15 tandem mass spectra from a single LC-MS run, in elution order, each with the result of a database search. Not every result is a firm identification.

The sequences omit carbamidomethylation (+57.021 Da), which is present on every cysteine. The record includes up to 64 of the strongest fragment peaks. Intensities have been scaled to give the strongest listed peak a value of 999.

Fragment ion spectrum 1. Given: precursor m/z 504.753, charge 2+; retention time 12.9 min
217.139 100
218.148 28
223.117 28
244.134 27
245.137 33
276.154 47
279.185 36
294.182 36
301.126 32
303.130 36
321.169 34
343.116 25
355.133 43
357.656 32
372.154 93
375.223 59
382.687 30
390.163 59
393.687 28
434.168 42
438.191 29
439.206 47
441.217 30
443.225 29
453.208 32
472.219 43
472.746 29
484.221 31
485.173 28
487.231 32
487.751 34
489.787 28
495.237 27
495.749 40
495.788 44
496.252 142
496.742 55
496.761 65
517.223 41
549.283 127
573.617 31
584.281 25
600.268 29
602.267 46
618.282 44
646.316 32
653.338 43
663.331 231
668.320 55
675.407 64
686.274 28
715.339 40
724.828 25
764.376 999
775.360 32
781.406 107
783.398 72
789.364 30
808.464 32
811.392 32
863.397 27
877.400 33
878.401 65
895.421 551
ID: IMTNSSVEK (99%)
Modified residues: none; Theoretical neutral mass: 1007.4957 Da; Bonds covered: 6 of 8; Order not shown by the fragments: E8-K9
Peak labels: y7 (764.38) | y8 (895.42) | y6 (663.33) | y5 (549.28) | a2 (217.14) | y8-17 (878.40) | y3 (375.22) | TNSS internal (390.16) | y8-18(2+) (439.21) | y2 (276.15) | MTNS internal (434.17) | precursor-18(2+) (495.75) | b7-18 (715.34) | TNS internal (303.13) | y8-18 (877.40) | y6-17 (646.32) | y7(2+) (382.69) | y4-17(2+) (223.12)

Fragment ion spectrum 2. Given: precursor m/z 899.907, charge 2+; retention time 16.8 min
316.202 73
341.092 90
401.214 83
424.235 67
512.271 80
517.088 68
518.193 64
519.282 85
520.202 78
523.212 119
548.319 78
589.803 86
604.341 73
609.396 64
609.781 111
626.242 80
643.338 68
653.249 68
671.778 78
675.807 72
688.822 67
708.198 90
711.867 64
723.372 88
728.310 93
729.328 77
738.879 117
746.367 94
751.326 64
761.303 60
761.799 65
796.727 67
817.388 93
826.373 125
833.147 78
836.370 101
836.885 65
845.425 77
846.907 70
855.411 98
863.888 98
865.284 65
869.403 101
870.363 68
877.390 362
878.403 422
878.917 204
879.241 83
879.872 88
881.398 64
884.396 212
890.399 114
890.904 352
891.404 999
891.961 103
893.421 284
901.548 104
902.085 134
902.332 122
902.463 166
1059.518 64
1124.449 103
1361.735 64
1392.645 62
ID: KNTPYAAQMAAEDCTK (60%); other (40%)
Peak labels: precursor-17(2+) (891.40) | precursor-18(2+) (890.90) | y4 (523.21) | y10 (1124.45) | y13(2+) (728.31) | a3 (316.20)

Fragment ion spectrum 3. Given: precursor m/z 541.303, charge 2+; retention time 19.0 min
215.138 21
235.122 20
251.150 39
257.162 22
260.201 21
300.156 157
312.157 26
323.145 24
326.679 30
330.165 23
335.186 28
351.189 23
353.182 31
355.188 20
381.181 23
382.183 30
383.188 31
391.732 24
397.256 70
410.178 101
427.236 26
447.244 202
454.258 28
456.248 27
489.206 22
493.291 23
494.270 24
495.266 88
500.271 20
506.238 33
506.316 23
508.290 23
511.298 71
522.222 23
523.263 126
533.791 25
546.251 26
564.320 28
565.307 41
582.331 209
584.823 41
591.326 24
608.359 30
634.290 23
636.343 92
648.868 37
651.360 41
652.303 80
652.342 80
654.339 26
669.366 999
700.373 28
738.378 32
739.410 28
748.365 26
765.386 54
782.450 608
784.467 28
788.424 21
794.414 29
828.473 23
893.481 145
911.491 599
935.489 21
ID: GIEISANHLK (99%)
Modified residues: none; Theoretical neutral mass: 1080.5928 Da; Bonds covered: 8 of 9; Order not shown by the fragments: G1-I2
Peak labels: y6 (669.37) | y7 (782.45) | y8 (911.49) | y5 (582.33) | y8-18(2+) (447.24) | b3 (300.16) | y8-18 (893.48) | SANH internal (410.18) | y6-17 (652.34) | y4 (511.30) | y3 (397.26) | y5-17 (565.31) | y6-18 (651.36) | HL internal (251.15) | y6-17(2+) (326.68) | y6(2+) (335.19) | y8(2+) (456.25) | EIS-18 internal (312.16) | y4-17 (494.27) | ANH internal (323.15) | y7(2+) (391.73) | EIS internal (330.17) | y4-18 (493.29) | y2 (260.20) | b9 (935.49) | b5 (500.27)

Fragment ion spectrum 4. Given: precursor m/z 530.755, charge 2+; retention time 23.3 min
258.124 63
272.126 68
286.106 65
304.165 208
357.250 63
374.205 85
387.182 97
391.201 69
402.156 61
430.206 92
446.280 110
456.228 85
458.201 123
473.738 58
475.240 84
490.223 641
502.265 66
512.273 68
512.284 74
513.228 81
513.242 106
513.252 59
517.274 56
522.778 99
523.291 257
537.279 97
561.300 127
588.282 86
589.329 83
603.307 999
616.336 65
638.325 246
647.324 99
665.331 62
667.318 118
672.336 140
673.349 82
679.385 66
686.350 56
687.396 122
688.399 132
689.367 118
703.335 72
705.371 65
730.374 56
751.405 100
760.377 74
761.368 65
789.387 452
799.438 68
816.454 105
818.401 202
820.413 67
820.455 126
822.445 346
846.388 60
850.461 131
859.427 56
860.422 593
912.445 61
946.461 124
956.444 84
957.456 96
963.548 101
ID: AEAWIADER (99%)
Modified residues: none; Theoretical neutral mass: 1059.4985 Da; Bonds covered: 5 of 8; Order not shown by the fragments: A1-E2, A6-D7, E8-R9
Peak labels: y5 (603.31) | y4 (490.22) | y7 (860.42) | y6 (789.39) | y2 (304.17) | b4 (458.20) | a4 (430.21) | b3 (272.13) | y3-17 (402.16)

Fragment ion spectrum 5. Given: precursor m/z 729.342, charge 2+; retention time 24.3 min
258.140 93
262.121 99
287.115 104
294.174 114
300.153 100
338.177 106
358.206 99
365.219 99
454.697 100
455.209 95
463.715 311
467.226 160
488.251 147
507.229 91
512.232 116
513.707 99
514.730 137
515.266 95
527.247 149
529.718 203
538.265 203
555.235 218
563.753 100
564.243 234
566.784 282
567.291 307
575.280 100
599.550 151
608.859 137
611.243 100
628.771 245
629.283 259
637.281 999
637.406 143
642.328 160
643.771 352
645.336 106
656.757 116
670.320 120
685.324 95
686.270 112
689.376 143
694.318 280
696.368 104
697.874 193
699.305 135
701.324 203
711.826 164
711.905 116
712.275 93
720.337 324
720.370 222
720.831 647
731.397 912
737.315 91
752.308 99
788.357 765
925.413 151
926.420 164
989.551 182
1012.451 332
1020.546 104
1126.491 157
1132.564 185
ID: ALFNSHSYAEYR (99%)
Modified residues: none; Theoretical neutral mass: 1456.6735 Da; Bonds covered: 9 of 11; Order not shown by the fragments: A1-L2, Y11-R12
Peak labels: y10(2+) (637.28) | y6 (788.36) | precursor-17(2+) (720.83) | y8 (1012.45) | precursor-18(2+) (720.34) | y10-17(2+) (628.77) | y9-17(2+) (555.24) | y4 (538.27) | y5 (701.32) | y7+i (926.42) | y3 (467.23) | y9 (1126.49) | y7 (925.41) | b6 (670.32) | y2 (338.18) | y7-17(2+) (454.70) | y9(2+) (563.75) | b5-18 (515.27) | y11-17(2+) (685.32)

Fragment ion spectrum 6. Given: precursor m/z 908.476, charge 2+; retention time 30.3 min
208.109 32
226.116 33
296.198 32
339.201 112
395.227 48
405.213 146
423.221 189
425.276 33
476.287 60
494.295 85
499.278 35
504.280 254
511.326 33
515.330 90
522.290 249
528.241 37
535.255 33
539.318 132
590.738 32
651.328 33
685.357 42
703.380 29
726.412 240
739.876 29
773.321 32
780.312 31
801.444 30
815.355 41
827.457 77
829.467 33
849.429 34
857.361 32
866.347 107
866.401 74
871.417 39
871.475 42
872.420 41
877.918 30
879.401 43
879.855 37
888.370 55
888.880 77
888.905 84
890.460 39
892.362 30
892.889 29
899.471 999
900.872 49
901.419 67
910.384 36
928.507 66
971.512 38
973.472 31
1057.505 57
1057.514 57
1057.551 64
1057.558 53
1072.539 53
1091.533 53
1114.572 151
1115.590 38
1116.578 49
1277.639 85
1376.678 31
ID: QPITVYGETTPNPSALK (99%)
Modified residues: none; Theoretical neutral mass: 1814.9414 Da; Bonds covered: 8 of 16; Order not shown by the fragments: Q1-P2, T4-V5, P11-K17
Peak labels: precursor-18(2+) (899.47) | b5-17 (522.29) | y7 (726.41) | b4-17 (423.22) | y11 (1114.57) | b5 (539.32) | b3 (339.20) | y12 (1277.64) | y8 (827.46) | y9 (928.51) | y10 (1057.55) | b10-18 (1072.54) | b6-17 (685.36) | b8-17+i (872.42) | b8-17 (871.42) | b2 (226.12) | a5 (511.33) | b2-18 (208.11)

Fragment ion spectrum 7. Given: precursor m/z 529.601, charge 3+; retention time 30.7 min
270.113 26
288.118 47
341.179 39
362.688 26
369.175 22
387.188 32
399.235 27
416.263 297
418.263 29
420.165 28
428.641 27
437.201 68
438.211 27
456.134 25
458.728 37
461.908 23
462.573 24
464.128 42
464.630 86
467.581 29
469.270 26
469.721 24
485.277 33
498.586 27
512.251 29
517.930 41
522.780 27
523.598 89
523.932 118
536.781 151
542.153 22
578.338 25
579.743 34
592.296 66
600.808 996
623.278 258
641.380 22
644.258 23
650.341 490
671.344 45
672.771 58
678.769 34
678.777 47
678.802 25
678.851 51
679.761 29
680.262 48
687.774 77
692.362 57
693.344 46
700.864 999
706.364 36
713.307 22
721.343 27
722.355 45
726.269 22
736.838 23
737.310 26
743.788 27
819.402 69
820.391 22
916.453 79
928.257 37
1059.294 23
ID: GETVQRPPVWMMR (99%)
Modified residues: none; Theoretical neutral mass: 1585.7857 Da; Bonds covered: 9 of 12; Order not shown by the fragments: G1-E2, M11-R13
Peak labels: y11(2+) (700.86) | y9(2+) (600.81) | y10(2+) (650.34) | y4 (623.28) | y8(2+) (536.78) | precursor-17(3+) (523.93) | precursor-18(3+) (523.60) | y7 (916.45) | y6 (819.40) | y3 (437.20) | y9-17(2+) (592.30) | y11-17(2+) (692.36) | b3 (288.12) | b6 (671.34) | y5 (722.36) | y7(2+) (458.73) | b4 (387.19) | y11(3+) (467.58) | y3-17 (420.17) | b3-18 (270.11) | b4-18 (369.18)

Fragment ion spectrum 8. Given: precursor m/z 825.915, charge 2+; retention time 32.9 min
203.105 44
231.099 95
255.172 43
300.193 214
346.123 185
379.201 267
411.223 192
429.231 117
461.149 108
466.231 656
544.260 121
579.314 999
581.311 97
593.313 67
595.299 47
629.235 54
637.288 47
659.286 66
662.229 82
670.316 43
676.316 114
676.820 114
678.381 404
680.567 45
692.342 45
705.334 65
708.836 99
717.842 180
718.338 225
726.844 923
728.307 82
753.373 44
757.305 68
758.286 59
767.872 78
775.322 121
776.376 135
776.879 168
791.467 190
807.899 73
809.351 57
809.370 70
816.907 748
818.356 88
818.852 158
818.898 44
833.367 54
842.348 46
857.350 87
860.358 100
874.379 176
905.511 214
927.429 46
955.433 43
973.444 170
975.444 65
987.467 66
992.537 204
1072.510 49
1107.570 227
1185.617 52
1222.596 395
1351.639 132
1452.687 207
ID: VVTEDDSNLVLSTMK (99%)
Modified residues: none; Theoretical neutral mass: 1649.8182 Da; Bonds covered: 12 of 14; Order not shown by the fragments: T13-K15
Peak labels: y5 (579.31) | y13(2+) (726.84) | precursor-18(2+) (816.91) | y4 (466.23) | y6 (678.38) | y11 (1222.60) | y3 (379.20) | y10 (1107.57) | y13-17(2+) (718.34) | b3 (300.19) | y8 (905.51) | y13 (1452.69) | y9 (992.54) | b4-18 (411.22) | y7 (791.47) | TED internal (346.12) | y13-18(2+) (717.84) | b9 (973.44) | y14(2+)+i (776.88) | y14(2+) (776.38) | y12 (1351.64) | b5 (544.26) | b4 (429.23) | y12(2+) (676.32) | y12(2+)+i (676.82) | TEDD internal (461.15) | b8 (860.36) | TE internal (231.10) | b7-18 (728.31) | y14-17(2+) (767.87) | b6 (659.29) | b10 (1072.51) | b8-18 (842.35) | b9-18 (955.43)

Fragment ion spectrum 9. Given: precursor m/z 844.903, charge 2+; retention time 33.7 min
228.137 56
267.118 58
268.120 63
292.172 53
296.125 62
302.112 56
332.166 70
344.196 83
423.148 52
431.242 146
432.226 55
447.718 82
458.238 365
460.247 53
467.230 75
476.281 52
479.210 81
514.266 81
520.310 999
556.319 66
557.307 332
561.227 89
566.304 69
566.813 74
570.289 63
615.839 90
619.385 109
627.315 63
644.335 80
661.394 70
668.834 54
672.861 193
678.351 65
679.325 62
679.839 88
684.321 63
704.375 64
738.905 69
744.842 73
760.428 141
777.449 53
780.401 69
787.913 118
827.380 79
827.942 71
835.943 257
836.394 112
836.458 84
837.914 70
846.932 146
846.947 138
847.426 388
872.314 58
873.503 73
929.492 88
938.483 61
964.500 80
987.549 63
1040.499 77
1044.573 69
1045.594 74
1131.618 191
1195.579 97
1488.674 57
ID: SIMYGEACSAVPLYK (90%)
Modified residues: only the fixed ones; Theoretical neutral mass: 1687.7950 Da; Bonds covered: 5 of 14; Order not shown by the fragments: S1-I2, Y4-C8, S9-A10, P12-K15
Peak labels: y4 (520.31) | y7-17 (760.43) | precursor-17(2+) (836.39) | y5 (619.39) | y13(2+) (744.84) | b3 (332.17) | y12(2+) (679.33) | y13 (1488.67) | y8-18(2+) (460.25) | y7 (777.45)

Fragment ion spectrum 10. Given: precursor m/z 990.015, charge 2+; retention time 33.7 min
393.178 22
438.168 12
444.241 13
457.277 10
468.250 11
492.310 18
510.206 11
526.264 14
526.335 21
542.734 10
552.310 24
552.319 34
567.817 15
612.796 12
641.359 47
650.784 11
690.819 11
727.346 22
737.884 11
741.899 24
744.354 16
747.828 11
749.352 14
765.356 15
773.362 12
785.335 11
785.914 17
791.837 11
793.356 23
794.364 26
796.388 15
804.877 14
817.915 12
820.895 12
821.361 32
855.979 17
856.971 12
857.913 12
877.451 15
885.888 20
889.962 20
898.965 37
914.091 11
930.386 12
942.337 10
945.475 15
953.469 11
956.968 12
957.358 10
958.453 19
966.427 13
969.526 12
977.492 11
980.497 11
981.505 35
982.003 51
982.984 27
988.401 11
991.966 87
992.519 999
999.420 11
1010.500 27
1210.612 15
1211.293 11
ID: KQAVVDQTVGGINYLMDK (90%)
Modified residues: none; Theoretical neutral mass: 1978.0194 Da; Bonds covered: 6 of 17; Order not shown by the fragments: K1-V5, T8-V9, G11-L15, M16-K18
Peak labels: precursor-17(2+)+i (982.00) | b6 (641.36) | precursor-17(2+) (981.51) | y9 (1010.50) | y3 (393.18) | y13(2+) (727.35) | b5 (526.34) | y6-18 (765.36) | y11 (1210.61) | b9 (969.53) | y15-17(2+) (817.92) | y8 (953.47)

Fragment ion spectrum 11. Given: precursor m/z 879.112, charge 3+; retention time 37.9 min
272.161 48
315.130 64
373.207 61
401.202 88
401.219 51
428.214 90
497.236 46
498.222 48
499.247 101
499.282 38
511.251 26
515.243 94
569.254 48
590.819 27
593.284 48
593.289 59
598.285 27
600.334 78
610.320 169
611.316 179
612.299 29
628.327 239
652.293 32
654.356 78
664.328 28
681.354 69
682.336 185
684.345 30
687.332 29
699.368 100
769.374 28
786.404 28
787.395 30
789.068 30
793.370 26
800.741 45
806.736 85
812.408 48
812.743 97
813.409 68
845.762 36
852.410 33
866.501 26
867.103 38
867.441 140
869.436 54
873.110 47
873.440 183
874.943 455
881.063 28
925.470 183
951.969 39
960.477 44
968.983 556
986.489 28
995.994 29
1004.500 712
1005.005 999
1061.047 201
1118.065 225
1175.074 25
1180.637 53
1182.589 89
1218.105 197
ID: TVAENLASTPDLQDGQEVIHEIQK (90%)
Modified residues: none; Theoretical neutral mass: 2634.3137 Da; Bonds covered: 11 of 23; Order not shown by the fragments: T1-V2, P10-D14, G15-E17, V18-I19, H20-K24
Peak labels: y18(2+)+i (1005.01) | y18(2+) (1004.50) | y17(2+) (968.98) | y15(2+) (874.94) | b6 (628.33) | y20(2+) (1118.07) | y19(2+) (1061.05) | y22(2+) (1218.11) | b7-17 (682.34) | precursor-17(3+) (873.44) | y16(2+) (925.47) | b6-18 (610.32) | b7 (699.37) | y22(3+)+i (812.74) | b5 (515.24) | AENL internal (428.21) | y21(2+) (1182.59) | b4 (401.20) | a6 (600.33) | y5 (654.36) | b7-18 (681.35) | AEN internal (315.13) | a4 (373.21) | b9-18 (869.44) | y10 (1180.64) | y22(3+) (812.41) | b3 (272.16) | b5-17 (498.22) | PDLQD internal (569.25) | precursor-18(3+) (873.11) | b5-18 (497.24) | y17-17(2+) (960.48) | y4-18 (499.28) | y18-17(2+) (995.99) | b8 (786.40) | b8-17 (769.37) | y10(2+) (590.82) | y7 (866.50)

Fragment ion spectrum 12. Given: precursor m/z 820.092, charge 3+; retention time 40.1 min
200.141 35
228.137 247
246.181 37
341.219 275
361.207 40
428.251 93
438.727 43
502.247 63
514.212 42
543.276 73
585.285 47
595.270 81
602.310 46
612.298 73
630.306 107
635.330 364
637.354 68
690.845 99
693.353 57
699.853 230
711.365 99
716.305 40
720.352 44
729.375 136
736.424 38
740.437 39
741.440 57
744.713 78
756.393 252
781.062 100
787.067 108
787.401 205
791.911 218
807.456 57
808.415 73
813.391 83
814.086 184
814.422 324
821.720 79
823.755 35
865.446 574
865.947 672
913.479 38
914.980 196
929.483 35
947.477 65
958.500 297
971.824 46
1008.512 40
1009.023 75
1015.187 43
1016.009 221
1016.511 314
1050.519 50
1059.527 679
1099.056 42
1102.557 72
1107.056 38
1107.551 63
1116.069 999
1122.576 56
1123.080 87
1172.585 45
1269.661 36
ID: VQLSDSVFAIEPNNHAVYLDVK (99%)
Modified residues: none; Theoretical neutral mass: 2457.2540 Da; Bonds covered: 16 of 21; Order not shown by the fragments: P12-H15, Y18-L19, V21-K22
Peak labels: y20(2+) (1116.07) | y19(2+) (1059.53) | y15(2+)+i (865.95) | y15(2+) (865.45) | y11(2+) (635.33) | precursor-17(3+) (814.42) | y18(2+)+i (1016.51) | y17(2+) (958.50) | b3 (341.22) | y13(2+) (756.39) | b2 (228.14) | y12(2+) (699.85) | y18(2+) (1016.01) | y14(2+) (791.91) | y21(3+)+i (787.40) | y16(2+) (914.98) | precursor-18(3+) (814.09) | b7 (729.38) | y21(3+) (787.07) | b6 (630.31) | y12-18(2+) (690.85) | b7-18 (711.37) | b4 (428.25) | b5 (543.28) | b6-18 (612.30) | y5 (637.35) | b9 (947.48) | y20-17(2+) (1107.55) | y7 (807.46) | y19-18(2+) (1050.52) | a6 (602.31) | y3 (361.21) | y6 (736.42) | y2 (246.18) | y11 (1269.66) | a2 (200.14)

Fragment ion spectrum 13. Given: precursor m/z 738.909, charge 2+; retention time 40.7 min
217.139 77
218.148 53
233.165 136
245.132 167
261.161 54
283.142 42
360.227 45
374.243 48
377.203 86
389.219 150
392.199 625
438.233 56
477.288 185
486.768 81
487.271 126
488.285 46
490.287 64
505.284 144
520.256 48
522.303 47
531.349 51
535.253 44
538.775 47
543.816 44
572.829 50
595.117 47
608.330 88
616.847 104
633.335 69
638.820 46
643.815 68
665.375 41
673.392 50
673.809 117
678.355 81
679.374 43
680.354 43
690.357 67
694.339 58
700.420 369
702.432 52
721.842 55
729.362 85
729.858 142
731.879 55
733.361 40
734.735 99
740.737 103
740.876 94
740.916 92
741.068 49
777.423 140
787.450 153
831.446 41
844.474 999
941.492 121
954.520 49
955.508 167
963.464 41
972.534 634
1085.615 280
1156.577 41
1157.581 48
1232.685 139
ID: MIFLQGSPILTEK (99%)
Modified residues: none; Theoretical neutral mass: 1475.8058 Da; Bonds covered: 9 of 12; Order not shown by the fragments: P8-I9, T11-K13
Peak labels: y8 (844.47) | y9 (972.53) | b3 (392.20) | y6 (700.42) | y10 (1085.62) | a4 (477.29) | y9-17 (955.51) | b2 (245.13) | y7 (787.45) | FLQ internal (389.22) | b4 (505.28) | y11 (1232.69) | IF-28 internal (233.17) | b4-18 (487.27) | y11(2+) (616.85) | y11-17(2+) (608.33) | y3 (377.20) | y9(2+) (486.77) | a2 (217.14) | b5 (633.34) | b6 (690.36) | y4 (490.29) | IF internal (261.16) | y12(2+) (673.39) | y9-18 (954.52) | IFL internal (374.24)

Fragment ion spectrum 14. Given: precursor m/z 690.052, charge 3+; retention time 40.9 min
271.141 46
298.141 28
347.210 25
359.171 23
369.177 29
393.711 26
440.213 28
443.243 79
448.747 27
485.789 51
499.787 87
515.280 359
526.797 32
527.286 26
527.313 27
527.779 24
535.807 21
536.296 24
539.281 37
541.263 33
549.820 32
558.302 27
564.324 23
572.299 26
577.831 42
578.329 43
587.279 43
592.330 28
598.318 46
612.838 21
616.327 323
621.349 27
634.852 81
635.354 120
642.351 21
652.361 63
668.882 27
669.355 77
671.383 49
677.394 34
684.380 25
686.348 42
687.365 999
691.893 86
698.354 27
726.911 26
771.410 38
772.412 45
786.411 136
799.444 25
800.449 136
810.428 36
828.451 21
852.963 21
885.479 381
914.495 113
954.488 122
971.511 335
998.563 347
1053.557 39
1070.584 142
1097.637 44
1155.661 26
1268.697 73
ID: AKFPQIDVVVGNIATPEAAK (90%)
Modified residues: none; Theoretical neutral mass: 2067.1364 Da; Bonds covered: 8 of 19; Order not shown by the fragments: A1-F3, P4-V9, P16-K20
Peak labels: y7 (687.37) | y5 (515.28) | b9 (998.56) | y10 (971.51) | y6 (616.33) | y11 (1070.58) | y8 (800.45) | y10-17 (954.49) | b12(2+)+i (635.35) | y9 (914.50) | b9(2+) (499.79) | b12(2+) (634.85) | y7-18 (669.36) | b12 (1268.70) | PQIDVV internal (652.36) | VGN internal (271.14) | y6-18 (598.32) | b10 (1097.64) | b11(2+)+i (578.33) | b11(2+) (577.83) | y11-17 (1053.56) | PEAA internal (369.18) | PEA internal (298.14) | y9-18(2+) (448.75) | b14(2+) (726.91) | y11-17(2+) (527.29) | precursor-17(3+) (684.38) | b3 (347.21) | y17-17(2+) (852.96)

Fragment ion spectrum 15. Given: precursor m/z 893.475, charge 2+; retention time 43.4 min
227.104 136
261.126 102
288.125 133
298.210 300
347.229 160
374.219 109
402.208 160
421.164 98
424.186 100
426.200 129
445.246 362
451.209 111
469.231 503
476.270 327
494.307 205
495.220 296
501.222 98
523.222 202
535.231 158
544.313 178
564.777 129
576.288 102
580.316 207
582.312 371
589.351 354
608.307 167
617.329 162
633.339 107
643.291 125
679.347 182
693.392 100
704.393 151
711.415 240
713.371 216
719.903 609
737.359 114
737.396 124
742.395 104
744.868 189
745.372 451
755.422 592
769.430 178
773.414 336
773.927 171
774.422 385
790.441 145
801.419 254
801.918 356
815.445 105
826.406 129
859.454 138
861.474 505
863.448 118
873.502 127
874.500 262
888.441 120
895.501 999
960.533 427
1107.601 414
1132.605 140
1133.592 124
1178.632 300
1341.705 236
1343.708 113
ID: ALLM[Oxidation]YAFSNAVIESIK (99%)
Modified residues: oxidation on M4; Theoretical neutral mass: 1784.9383 Da; Bonds covered: 10 of 15; Order not shown by the fragments: A1-L2, N9-V11, S14-K16
Peak labels: precursor-64(2+) (861.47) | y9 (960.53) | y10 (1107.60) | b4 (445.25) | y14(2+)+i (801.92) | y5 (589.35) | y4 (476.27) | b3 (298.21) | y11 (1178.63) | y14(2+) (801.42) | y12 (1341.71) | a5 (580.32) | y13(2+) (744.87) | b6 (679.35) | b5-64 (544.31) | b5 (608.31) | y3 (347.23) | b7 (826.41) | y8 (873.50) | b11-64 (1133.59) | LM[Oxidation]Y internal (424.19)

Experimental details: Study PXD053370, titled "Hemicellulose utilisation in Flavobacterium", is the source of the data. The sample material stems from Flavobacterium sp. F52. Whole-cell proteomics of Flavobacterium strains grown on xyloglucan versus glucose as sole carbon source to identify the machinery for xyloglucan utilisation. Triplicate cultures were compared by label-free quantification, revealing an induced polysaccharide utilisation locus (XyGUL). Recorded for this sample: material: whole cells; medium: minimal A medium with glucose. For digestion, trypsin was used. Recorded on Orbitrap Fusion.